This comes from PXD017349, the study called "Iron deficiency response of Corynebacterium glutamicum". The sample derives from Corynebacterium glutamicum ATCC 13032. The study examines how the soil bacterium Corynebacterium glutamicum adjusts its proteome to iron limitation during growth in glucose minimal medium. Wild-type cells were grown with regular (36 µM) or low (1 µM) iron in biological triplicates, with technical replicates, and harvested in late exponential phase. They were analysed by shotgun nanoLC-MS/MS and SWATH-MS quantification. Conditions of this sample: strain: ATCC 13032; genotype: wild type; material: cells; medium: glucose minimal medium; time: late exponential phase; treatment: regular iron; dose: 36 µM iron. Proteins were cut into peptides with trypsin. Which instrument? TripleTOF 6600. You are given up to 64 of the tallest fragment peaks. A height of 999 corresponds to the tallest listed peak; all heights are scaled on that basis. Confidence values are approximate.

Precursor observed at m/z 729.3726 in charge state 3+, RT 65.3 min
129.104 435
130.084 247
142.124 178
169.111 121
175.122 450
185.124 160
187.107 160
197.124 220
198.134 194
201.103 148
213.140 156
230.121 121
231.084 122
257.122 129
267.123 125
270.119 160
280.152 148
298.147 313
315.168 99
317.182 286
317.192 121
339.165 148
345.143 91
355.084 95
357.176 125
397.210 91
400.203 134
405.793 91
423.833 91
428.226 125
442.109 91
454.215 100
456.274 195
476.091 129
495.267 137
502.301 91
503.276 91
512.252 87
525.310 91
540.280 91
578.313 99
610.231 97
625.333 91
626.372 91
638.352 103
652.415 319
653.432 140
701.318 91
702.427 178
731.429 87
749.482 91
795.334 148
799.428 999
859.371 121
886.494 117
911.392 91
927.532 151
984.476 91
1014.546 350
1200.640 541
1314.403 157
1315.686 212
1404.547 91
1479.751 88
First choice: ITTQDAQIDWSKPAEVIDR
Confidence: high
Calculated monoisotopic mass: 2185.1015 Da
Precursor mass error: -2.5 ppm
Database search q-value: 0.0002
Protein: Methionyl-tRNA formyltransferase (fmt, Q8NQ47)
Species: Corynebacterium glutamicum
Order not shown by the fragments: I1-I8, P13-E15, V16-D18
Interpreted peaks:
799.43  y7
1200.64  y10
175.12  y1
1014.55  y9
1315.69  y11
927.53  y8
357.18  int(QID)
345.14  int(TQD)
397.21  int(PAEV)
502.30  y4